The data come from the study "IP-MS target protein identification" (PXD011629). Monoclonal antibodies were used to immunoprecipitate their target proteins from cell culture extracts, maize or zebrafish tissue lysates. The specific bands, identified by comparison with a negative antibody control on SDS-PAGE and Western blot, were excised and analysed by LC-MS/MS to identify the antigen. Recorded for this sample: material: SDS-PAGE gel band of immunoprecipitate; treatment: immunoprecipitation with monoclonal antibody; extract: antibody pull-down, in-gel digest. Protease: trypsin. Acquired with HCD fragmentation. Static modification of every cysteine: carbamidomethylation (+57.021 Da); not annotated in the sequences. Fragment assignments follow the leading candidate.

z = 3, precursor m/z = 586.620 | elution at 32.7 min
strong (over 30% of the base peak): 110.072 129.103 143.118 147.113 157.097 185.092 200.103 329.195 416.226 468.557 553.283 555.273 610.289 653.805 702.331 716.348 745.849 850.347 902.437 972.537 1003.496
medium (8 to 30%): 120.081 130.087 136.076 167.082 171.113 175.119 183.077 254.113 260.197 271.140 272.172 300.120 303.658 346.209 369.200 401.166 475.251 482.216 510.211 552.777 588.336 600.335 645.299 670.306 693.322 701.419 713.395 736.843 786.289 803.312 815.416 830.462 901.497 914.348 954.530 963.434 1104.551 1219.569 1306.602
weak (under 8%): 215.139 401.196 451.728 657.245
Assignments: 175.12 (y1+); 329.20 (y3+); 416.23 (y4+); 553.28 (y5+); 716.35 (y6+); 815.42 (y7+); 451.73 (y8++); 1003.50 (y9+); 1104.55 (y10+); 552.78 (y10++); 1219.57 (y11+); 610.29 (y11++); 1306.60 (y12+); 653.81 (y12++); 702.33 (y13++); 745.85 (y14++); 171.11 (b2+); 200.10 (y4-NH3++); 693.32 (y13-H2O++); 736.84 (y14-H2O++); 143.12 (a2+); 157.10 (internal-PS-CO); 167.08 (internal-PS-H2O); 185.09 (internal-PS); 300.12 (internal-PSD); 401.17 (internal-PSDT); 110.07 (Imm-H); 136.08 (Imm-Y)
Putative peptide: GLPSPSDTTSVYHSPGR (confident)
Mods: none
Formula: C75H116N22O27
Calculated mass: 1756.8380 Da
Share of listed intensity explained: 59%
Backbone bonds with an ion: 14 of 16
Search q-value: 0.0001
Source protein: Sterol regulatory element-binding protein 1 (SREBF1, P36956)
Residues: 511-527
Organism: Homo sapiens
Precursor neutral mass: 1756.838 Da
Stretches of unproven order: G1-L2, P15-G16